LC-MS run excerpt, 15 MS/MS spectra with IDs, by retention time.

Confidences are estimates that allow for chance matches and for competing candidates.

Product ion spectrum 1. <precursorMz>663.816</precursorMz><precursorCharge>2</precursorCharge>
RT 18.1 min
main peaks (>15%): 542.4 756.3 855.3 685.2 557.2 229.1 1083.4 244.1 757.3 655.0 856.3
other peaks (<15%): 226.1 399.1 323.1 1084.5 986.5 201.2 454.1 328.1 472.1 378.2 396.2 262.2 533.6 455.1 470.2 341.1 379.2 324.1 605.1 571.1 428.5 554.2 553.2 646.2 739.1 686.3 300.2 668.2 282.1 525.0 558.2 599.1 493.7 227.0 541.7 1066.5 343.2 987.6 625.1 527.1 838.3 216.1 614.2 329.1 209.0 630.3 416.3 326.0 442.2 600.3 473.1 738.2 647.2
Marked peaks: 262.2 y2 +SR; 399.1 y3 +H; 470.2 y4 +A; 557.2 y5 +S; 685.2 y6 +Q; 343.2 y6++; 756.3 y7 +A; 855.3 y8 +V; 986.5 y9 +M; 493.7 y9++; 1083.4 y10 +P; 542.4 y10++; 341.1 b3 +ENP; 472.1 b4 +M; 571.1 b5 +V; 668.2 y6-NH3; 738.2 y7-H2O; 838.3 y8-NH3; 1066.5 y10-NH3; 226.1 b2-H2O; 323.1 b3-H2O; 454.1 b4-H2O; 553.2 b5-H2O; 554.2 b5-NH3; 216.1 a2; 614.2 a6; 244.1 b2 or y2-H2O; 655.0 parent-H2O++; 473.1 b4 isotope; 558.2 y5 isotope; 686.3 y6 isotope; 757.3 y7 isotope; 856.3 y8 isotope; 987.6 y9 isotope; 1084.5 y10 isotope
ID: ENPMVAQSAHSR
Conf.: almost certain, 99%
Modifications: none | Theoretical neutral mass: 1325.6146 Da

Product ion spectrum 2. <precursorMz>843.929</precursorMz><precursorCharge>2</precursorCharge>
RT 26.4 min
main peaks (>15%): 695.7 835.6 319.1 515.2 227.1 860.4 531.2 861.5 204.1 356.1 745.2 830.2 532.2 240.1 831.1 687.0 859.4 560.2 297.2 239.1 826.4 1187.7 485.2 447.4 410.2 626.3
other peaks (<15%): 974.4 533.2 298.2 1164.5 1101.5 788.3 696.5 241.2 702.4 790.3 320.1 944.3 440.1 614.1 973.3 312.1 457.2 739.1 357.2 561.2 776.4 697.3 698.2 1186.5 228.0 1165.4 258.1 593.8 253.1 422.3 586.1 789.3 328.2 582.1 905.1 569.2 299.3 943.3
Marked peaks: 531.2 y4; 788.3 y7 +SGI; 859.4 y8 +A; 258.1 b2 +QE; 240.1 b2-H2O; 312.1 b3-NH3; 440.1 b4-H2O; 569.2 b5-H2O; 697.3 b6-H2O; 789.3 y7 isotope
ID: QEAEEQIASGIPMKR
Conf.: highly likely, 90%
Modifications: none | Theoretical neutral mass: 1685.8407 Da

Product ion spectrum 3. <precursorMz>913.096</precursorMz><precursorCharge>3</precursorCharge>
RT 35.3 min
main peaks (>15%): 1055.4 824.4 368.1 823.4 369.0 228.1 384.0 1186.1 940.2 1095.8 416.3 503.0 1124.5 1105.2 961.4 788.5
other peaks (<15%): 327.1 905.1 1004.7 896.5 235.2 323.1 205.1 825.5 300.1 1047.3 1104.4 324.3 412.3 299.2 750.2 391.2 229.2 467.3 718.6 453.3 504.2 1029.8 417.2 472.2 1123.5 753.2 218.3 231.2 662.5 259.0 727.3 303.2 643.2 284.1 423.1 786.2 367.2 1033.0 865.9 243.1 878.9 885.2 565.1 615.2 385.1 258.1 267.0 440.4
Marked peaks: 303.2 y2 +KR; 416.3 y3 +I; 823.4 y6 +PYF; 412.3 y6++; 1123.5 y8 +YH; 662.5 y10++ +AE; 1104.4 y18++; 205.1 b2 +FG; 368.1 b3 +Y
ID: FGYYVTESSEHNAEYHPYFIKR
Conf.: highly likely, 90%
Modifications: none | Theoretical neutral mass: 2736.2609 Da

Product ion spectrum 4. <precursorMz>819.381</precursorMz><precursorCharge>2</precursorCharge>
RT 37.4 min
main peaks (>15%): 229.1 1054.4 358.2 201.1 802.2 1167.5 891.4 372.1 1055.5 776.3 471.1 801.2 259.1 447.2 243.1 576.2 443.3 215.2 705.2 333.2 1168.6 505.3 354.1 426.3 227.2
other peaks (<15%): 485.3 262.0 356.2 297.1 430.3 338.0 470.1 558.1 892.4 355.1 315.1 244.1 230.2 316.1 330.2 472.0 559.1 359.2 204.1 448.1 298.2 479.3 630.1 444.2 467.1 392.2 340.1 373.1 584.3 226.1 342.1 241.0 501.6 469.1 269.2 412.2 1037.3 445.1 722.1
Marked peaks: 262.0 y2 +DK; 333.2 y3 +A; 447.2 y4 +N; 576.2 y5 +E; 705.2 y6 +E; 776.3 y7 +A; 891.4 y8 +D; 1054.4 y9 +Y; 1167.5 y10 +L; 229.1 b2 +VE; 358.2 b3 +E; 471.1 b4 +L; 584.3 b5 +L; 315.1 y3-H2O; 1037.3 y9-NH3; 340.1 b3-H2O; 201.1 a2; 330.2 a3; 443.3 a4; 359.2 b3 isotope; 448.1 y4 isotope; 472.0 b4 isotope; 892.4 y8 isotope; 1055.5 y9 isotope; 1168.6 y10 isotope
ID: VEELLYDAEENADK
Conf.: almost certain, 99%
Modifications: none | Theoretical neutral mass: 1636.7468 Da

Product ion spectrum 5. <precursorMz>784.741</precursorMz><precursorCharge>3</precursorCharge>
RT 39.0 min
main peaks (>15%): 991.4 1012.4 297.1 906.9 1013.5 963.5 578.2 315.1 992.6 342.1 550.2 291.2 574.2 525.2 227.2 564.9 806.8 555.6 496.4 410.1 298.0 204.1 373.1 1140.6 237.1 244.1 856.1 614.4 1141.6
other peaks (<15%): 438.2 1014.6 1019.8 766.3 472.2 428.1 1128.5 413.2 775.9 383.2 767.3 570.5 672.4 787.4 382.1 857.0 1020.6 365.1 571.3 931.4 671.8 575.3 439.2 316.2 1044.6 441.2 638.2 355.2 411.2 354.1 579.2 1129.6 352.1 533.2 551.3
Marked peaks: 574.2 y6; 1012.4 y10; 1140.6 y11 +K; 806.8 y15++; 856.1 y16++ +V; 906.9 y17++ +T; 963.5 y18++ +L; 1019.8 y19++ +L; 315.1 b3 +EGQ; 428.1 b4 +L; 297.1 b3-H2O; 410.1 b4-H2O; 575.3 y6 isotope; 1013.5 y10 isotope; 1141.6 y11 isotope
ID: EGQLLTVNEEVKPEPDLGASAR
Conf.: highly likely, 90%
Modifications: none | Theoretical neutral mass: 2351.1969 Da

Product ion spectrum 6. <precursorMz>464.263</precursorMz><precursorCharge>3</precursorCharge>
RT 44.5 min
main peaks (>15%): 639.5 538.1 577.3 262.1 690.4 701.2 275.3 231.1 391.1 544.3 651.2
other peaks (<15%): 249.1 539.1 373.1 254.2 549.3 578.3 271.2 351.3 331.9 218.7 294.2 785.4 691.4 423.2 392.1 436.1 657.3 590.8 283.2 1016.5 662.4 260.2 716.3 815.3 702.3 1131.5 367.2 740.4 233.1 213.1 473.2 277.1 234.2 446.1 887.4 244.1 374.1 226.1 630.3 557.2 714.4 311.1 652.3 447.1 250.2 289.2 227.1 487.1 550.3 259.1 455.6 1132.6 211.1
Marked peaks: 262.1 y2 +DK; 391.1 y3 +E; 538.1 y4 +F; 701.2 y5 +Y; 351.3 y5++; 590.8 y9++; 639.5 y10++ +P; 211.1 b2 +LP; 367.2 b3 +R; 577.3 b5 +PL; 289.2 b5++; 690.4 b6 +L; 244.1 y2-H2O; 373.1 y3-H2O; 630.3 y10-H2O++; 446.1 b4-H2O; 539.1 y4 isotope; 578.3 b5 isotope; 691.4 b6 isotope; 702.3 y5 isotope
ID: LPRPLLYFEDK
Conf.: almost certain, 99%
Modifications: none | Theoretical neutral mass: 1389.7656 Da

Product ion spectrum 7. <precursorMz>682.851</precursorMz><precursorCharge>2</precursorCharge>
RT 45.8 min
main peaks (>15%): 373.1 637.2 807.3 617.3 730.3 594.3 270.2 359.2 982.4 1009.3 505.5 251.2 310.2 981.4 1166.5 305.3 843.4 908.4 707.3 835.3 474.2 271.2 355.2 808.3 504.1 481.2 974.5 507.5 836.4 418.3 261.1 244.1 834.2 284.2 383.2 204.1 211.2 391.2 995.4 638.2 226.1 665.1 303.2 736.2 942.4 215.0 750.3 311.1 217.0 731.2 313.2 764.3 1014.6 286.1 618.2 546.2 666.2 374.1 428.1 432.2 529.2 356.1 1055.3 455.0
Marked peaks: 204.1 y2 +GK; 305.3 y3 +T; 418.3 y4 +L; 546.2 y5 +Q; 617.3 y6 +A; 730.3 y7 +L; 843.4 y8 +L; 974.5 y9 +M; 244.1 b2 +EN; 391.2 b3 +M[Oxidation]; 529.2 y5-NH3; 226.1 b2-H2O; 373.1 b3-H2O; 504.1 b4-H2O
ID: ENM[Oxidation]MLLAQLTGK
Conf.: almost certain, 99%
Modifications: oxidation on M3 | Theoretical neutral mass: 1363.6840 Da

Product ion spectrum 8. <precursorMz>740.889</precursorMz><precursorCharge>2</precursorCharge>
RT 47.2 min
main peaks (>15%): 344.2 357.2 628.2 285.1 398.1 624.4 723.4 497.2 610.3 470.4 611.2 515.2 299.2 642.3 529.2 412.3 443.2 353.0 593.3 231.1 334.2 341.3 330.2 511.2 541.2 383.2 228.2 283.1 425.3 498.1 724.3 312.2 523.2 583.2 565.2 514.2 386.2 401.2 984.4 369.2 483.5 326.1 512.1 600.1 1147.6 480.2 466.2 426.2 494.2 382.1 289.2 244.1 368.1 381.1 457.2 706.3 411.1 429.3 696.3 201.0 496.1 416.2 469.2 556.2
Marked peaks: 357.2 y3 +PLK; 470.4 y4 +I; 457.2 y8++; 984.4 y9 +A; 1147.6 y10 +Y; 334.2 b3 +DAF; 497.2 b4 +Y; 469.2 a4
ID: DAFYANTEVIPLK
Conf.: highly likely, 90%
Modifications: none | Theoretical neutral mass: 1479.7609 Da

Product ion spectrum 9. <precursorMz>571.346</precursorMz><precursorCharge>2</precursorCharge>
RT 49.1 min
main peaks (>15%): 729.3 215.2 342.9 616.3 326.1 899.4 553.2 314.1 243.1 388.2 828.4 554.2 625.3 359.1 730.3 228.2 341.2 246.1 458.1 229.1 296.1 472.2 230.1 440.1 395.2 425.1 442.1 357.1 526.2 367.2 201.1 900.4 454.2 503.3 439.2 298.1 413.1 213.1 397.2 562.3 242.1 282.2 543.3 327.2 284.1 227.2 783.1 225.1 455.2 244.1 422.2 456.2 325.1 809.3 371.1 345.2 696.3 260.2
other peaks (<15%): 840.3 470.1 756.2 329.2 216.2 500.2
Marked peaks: 260.2 y2 +LK; 388.2 y4 +AG; 503.3 y5 +D; 616.3 y6 +L; 729.3 y7 +I; 828.4 y8 +V; 899.4 y9 +A; 243.1 b2 +EL; 314.1 b3 +A; 413.1 b4 +V; 526.2 b5 +I; 242.1 y2-H2O; 371.1 y4-NH3; 225.1 b2-H2O; 296.1 b3-H2O; 395.2 b4-H2O; 215.2 a2; 562.3 parent-H2O++; 730.3 y7 isotope; 900.4 y9 isotope
ID: ELAVILDAGLK
Conf.: almost certain, 99%
Modifications: none | Theoretical neutral mass: 1140.6754 Da

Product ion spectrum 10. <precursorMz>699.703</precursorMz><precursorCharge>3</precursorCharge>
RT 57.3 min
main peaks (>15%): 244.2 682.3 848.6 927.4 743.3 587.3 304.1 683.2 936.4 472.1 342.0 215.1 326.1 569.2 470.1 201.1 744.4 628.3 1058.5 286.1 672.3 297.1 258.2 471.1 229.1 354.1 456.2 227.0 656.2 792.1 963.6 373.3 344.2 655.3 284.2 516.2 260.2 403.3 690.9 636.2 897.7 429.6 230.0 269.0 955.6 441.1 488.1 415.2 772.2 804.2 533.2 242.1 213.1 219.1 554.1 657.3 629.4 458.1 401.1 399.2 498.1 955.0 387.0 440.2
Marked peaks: 260.2 y2 +LK; 373.3 y3 +I; 743.3 y6 +LEQ; 628.3 y11++; 897.7 y16++; 955.0 y17++ +D; 304.1 b3 +GMD; 403.3 b4 +V; 516.2 b5 +L; 498.1 b5-H2O
ID: GMDVLVEVHDASTLEQILK
Conf.: highly likely, 90%
Modifications: none | Theoretical neutral mass: 2096.0824 Da

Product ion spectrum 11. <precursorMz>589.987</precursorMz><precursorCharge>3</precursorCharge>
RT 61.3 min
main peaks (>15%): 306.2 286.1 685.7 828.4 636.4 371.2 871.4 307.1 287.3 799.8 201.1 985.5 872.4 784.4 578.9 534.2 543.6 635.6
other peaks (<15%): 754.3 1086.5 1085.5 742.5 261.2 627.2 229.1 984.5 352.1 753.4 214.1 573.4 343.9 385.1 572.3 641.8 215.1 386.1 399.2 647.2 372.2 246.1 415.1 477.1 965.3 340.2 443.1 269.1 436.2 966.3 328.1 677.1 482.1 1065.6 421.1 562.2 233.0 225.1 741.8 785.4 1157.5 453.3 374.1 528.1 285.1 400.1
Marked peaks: 306.2 y2 +MR; 421.1 y3 +D; 534.2 y4 +L; 647.2 y5 +I; 871.4 y7 +SH; 436.2 y7++; 1085.5 y9 +TL; 543.6 y9++; 578.9 y10++ +A; 685.7 y12++ +VN; 741.8 y13++ +I; 799.8 y14++ +D; 828.4 y15++ +G; 286.1 b3 +LGD; 399.2 b4 +I; 371.2 a4; 784.4 y6 or b8; 984.5 y8 or b10
ID: LGDIVNATLSHILDMR
Conf.: almost certain, 99%
Modifications: none | Theoretical neutral mass: 1766.9349 Da

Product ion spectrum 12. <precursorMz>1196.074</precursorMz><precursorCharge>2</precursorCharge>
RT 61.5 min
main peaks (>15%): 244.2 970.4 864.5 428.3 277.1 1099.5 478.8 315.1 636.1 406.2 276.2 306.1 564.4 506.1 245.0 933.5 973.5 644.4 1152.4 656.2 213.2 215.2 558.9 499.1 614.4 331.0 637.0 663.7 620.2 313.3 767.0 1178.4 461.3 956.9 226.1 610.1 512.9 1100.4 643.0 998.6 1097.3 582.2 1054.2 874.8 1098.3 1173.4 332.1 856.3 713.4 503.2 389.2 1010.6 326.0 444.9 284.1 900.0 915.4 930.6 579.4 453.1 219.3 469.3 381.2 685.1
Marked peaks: 244.2 y2 +PK; 315.1 y3 +A; 428.3 y4 +L; 713.4 y6 +WV; 970.4 y9 +AGE; 1099.5 y10 +E; 864.5 y16++; 306.1 b3 +AFS; 226.1 y2-H2O; 636.1 a7; 1100.4 y10 isotope
ID: AFSEDGGTDADILEAGEWVLAPK
Conf.: almost certain, 99%
Modifications: none | Theoretical neutral mass: 2390.1278 Da

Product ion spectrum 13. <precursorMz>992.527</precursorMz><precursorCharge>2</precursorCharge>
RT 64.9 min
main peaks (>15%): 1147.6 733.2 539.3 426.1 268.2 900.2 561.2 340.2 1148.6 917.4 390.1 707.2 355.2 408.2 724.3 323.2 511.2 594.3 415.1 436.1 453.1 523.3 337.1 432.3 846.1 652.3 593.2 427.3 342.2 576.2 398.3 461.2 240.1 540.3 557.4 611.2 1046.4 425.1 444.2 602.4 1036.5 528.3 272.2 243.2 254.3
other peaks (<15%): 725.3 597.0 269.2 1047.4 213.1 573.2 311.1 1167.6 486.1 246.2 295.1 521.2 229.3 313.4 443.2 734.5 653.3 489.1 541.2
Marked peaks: 246.2 y2 +VK; 432.3 y3 +W; 561.2 y4 +E; 733.2 y6 +GD; 917.4 y8 +AI; 1046.4 y9 +E; 1147.6 y10 +T; 900.2 y17++; 340.2 b4; 453.1 b5 +L; 611.2 b7 +SA; 724.3 b8 +I; 436.1 b5-NH3; 593.2 b7-H2O; 707.2 b8-NH3; 425.1 a5; 725.3 b8 isotope; 1047.4 y9 isotope; 1148.6 y10 isotope
ID: ANPGLSAIITEAIGDEWVK
Conf.: almost certain, 99%
Modifications: none | Theoretical neutral mass: 1983.0313 Da

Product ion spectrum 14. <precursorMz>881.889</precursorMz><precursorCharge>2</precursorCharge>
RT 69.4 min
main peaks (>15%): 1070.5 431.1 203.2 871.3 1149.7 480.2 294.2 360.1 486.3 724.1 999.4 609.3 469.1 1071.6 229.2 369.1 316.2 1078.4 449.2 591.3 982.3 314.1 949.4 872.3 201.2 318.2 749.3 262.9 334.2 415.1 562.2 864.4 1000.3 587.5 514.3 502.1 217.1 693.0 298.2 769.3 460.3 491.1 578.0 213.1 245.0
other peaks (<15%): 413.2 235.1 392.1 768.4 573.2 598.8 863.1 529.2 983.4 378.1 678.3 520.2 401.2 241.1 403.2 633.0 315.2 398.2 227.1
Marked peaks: 294.2 y2 +FK; 480.2 y3 +W; 609.3 y4 +E; 724.1 y5 +D; 871.3 y6 +F; 999.4 y7 +Q; 1070.5 y8 +A; 203.2 b2 +AM; 316.2 b3 +L; 431.1 b4 +D; 562.2 b5 +M; 693.0 b6 +M; 298.2 b3-H2O; 413.2 b4-H2O; 403.2 a4; 872.3 y6 isotope; 1000.3 y7 isotope; 1071.6 y8 isotope
ID: AMLDMMAQFDEWFK
Conf.: almost certain, 99%
Modifications: none | Theoretical neutral mass: 1761.7565 Da

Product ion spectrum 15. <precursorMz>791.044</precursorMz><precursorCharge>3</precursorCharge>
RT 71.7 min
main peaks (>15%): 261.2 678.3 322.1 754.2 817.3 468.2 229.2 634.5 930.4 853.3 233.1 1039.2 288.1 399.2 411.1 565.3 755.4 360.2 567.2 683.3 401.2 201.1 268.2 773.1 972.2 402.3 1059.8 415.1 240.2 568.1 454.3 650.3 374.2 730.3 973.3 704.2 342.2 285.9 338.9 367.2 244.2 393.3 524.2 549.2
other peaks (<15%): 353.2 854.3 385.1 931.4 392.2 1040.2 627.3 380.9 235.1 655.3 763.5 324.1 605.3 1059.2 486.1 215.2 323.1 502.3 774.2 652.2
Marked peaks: 322.1 y2 +FR; 683.3 y5 +DMD; 342.2 y5++; 754.2 y6 +A; 853.3 y7 +V; 1039.2 y8 +W; 634.5 y10++ +PM; 288.1 b3 +TGE; 401.2 b4 +L; 605.3 b6 +FG; 704.2 b7 +V; 755.4 y6 isotope; 854.3 y7 isotope; 1040.2 y8 isotope
ID: TGELFGVTDALPMWVADMDFR
Conf.: almost certain, 99%
Modifications: none | Theoretical neutral mass: 2370.1024 Da

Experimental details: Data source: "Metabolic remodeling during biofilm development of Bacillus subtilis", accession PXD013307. Organism(s): Bacillus subtilis subsp. subtilis NCIB 3610 = ATCC 6051 = DSM 10. The sample: strain: NCIB 3610; material: pellicle biofilm cells; time: 32 h. The protein sample was treated with trypsin for digestion. Fragmented by HCD. Fragment m/z values are accurate only to about 0.5.